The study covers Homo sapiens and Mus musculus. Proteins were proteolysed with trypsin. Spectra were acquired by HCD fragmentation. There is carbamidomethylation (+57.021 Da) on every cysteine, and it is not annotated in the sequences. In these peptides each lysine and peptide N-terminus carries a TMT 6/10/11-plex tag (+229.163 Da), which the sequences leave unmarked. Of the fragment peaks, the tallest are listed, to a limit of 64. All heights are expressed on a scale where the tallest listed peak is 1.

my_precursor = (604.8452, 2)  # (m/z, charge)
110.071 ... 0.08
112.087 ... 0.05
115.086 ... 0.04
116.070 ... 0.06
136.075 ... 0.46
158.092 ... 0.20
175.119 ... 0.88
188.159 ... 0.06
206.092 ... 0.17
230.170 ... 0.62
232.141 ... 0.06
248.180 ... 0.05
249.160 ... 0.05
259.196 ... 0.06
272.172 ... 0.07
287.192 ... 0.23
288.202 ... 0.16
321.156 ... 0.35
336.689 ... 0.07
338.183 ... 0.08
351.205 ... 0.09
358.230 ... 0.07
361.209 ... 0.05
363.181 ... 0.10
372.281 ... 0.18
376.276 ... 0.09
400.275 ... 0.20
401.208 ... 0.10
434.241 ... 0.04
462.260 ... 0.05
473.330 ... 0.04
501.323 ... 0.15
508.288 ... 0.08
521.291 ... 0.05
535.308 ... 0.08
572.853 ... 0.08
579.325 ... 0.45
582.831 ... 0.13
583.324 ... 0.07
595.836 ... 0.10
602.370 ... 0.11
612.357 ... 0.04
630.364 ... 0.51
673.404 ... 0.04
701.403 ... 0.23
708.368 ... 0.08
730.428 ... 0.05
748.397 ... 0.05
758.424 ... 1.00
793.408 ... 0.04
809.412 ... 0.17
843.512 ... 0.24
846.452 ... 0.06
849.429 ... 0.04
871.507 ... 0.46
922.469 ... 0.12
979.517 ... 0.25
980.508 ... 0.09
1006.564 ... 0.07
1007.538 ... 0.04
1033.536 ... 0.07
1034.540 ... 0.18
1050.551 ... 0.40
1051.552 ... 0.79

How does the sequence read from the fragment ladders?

For the precursor at m/z 604.8452 in charge state 2+, the neutral mass is 1207.676 Da.

y series, C-terminal residue first, counted from water plus a proton (19.018):
y1 175.119: +156.101 = R
y2 338.183: +163.064 = Y
y4 508.288: +170.105 = a gap consistent with A + V, or G + L/I
y5 579.325: +71.037 = A
y6 708.368: +129.043 = E
y7 809.412: +101.044 = T
Mass difference, last y ion to MH+: 399.27 = a gap consistent with A + V, or G + L/I, after taking off the terminal +229.16

b series, N-terminal residue first, counted from a proton (1.007):
b1 287.192: +286.185 = G with the terminal +229.16
b2 400.275: +113.083 = L/I
b3 501.323: +101.048 = T
b4 630.364: +129.041 = E
b5 701.403: +71.039 = A
b6 758.424: +57.021 = G
b7 871.507: +113.083 = L/I
Between the last b ion and the whole peptide (MH+ - H2O): 319.17 = a gap consistent with R + Y

The peptide that matches is GLTEAGLYR, with a calculated mass of 1207.676 Da. Telling L from I takes more than these masses.

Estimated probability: 0.99
Assignments: {"immonium R-17": 112.09, "immonium Y": 136.08, "y1-17": 158.09, "y1": 175.12, "cleaved tag": 230.17, "a1": 259.20, "b1": 287.19, "y2-17": 321.16, "y2": 338.18, "a2": 372.28, "b2": 400.28, "y3-17": 434.24, "a3": 473.33, "b3": 501.32, "y4": 508.29, "y5": 579.33, "parent-18^2+": 595.84, "a4": 602.37, "b4-18": 612.36, "b4": 630.36, "a5": 673.40, "b5": 701.40, "y6": 708.37, "a6": 730.43, "b6": 758.42, "y7": 809.41, "a7": 843.51, "b7": 871.51}